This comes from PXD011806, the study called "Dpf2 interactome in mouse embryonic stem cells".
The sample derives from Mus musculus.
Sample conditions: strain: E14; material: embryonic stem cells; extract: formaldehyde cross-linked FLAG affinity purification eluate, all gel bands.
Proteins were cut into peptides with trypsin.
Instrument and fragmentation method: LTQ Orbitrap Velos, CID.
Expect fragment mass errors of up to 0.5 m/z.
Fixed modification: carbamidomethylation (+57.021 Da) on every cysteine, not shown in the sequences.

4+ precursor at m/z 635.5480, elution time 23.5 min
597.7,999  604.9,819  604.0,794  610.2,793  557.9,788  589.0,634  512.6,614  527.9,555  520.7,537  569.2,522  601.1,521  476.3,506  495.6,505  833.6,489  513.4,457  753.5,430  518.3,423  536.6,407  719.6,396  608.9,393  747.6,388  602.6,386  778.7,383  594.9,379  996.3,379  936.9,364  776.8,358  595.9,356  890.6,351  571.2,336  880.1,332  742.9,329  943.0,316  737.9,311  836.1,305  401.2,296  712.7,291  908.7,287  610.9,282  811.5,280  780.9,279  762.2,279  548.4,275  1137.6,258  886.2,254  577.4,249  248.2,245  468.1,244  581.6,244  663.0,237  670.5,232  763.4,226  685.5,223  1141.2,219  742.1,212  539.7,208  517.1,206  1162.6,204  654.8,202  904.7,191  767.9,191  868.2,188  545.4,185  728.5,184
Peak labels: none
ID: unassigned